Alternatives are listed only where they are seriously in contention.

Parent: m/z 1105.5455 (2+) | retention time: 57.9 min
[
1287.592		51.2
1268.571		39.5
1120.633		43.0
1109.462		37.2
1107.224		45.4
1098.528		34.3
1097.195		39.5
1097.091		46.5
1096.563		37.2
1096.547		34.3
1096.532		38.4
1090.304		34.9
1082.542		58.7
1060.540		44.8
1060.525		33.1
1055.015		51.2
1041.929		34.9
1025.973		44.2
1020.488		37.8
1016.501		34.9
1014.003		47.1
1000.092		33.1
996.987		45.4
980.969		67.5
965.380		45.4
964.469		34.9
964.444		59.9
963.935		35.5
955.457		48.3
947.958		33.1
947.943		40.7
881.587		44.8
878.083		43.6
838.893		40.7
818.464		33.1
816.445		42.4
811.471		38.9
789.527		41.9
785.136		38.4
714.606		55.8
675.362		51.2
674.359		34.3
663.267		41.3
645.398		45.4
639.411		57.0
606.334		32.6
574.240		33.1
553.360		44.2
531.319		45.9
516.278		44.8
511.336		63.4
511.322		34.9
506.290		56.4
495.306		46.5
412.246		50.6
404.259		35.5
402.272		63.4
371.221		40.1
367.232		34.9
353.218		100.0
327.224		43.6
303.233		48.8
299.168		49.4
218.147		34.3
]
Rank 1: [Carbamidomethyl]-LLSYASYC[Carbamidomethyl]IEHGDLELAAK (0.40) or something unlisted (0.60)
Peak identities: 218.147 [y2], 353.218 [b3-H2O], 402.272 [y4], 516.278 [b4-H2O], 531.319 [y5], 674.359 [b6-H2O], 816.445 [y8], 838.893 [y15^2], 963.935 [y17^2], 964.444 [y17^2 iso1], 996.987 [b17^2], 1020.488 [y18^2], 1082.542 [y10], 1096.532 [prec-H2O^2]

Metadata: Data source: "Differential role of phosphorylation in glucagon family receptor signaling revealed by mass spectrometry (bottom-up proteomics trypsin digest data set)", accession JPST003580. Organism: Homo sapiens. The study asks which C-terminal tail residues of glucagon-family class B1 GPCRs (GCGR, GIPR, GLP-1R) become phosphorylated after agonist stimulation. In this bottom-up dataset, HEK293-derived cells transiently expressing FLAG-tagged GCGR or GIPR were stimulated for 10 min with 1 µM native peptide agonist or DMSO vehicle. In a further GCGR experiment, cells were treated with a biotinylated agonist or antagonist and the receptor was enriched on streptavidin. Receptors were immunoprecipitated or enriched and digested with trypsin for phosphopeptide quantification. Experimental condition: strain: FreeStyle 293-F; material: cells; treatment: biotinylated GCGR agonist; dose: 1 µM; time: 10 min. Proteins were proteolysed with trypsin.